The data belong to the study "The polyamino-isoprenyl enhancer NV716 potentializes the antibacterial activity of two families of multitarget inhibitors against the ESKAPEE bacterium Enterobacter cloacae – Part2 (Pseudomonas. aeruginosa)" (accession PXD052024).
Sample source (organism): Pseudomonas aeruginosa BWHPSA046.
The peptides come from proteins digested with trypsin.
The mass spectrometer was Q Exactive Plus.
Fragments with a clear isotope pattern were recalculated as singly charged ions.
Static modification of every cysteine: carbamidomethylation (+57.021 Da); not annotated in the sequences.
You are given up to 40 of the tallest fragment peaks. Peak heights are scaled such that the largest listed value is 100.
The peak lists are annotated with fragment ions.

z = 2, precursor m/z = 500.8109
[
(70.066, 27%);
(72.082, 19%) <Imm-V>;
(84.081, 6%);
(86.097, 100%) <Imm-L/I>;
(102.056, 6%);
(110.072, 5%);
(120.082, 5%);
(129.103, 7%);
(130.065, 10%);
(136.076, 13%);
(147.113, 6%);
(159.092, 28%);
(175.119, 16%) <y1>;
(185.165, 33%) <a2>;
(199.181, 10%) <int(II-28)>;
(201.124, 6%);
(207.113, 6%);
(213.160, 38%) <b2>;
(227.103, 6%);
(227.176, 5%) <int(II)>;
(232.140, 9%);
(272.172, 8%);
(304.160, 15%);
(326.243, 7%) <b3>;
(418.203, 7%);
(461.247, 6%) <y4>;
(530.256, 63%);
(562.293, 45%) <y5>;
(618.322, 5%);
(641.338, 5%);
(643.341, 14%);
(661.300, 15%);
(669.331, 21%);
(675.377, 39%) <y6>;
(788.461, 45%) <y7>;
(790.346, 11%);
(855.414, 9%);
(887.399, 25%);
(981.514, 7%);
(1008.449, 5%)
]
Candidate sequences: {"LVIITATNR": "confident"}
PTMs: none; Formula: C44H81N13O13; Calculated monoisotopic mass: 999.6077 Da; From protein: Histidinol-phosphatase (PA0335, Q9I6F6); Protein positions: 107-115; Observed mass: 999.607 Da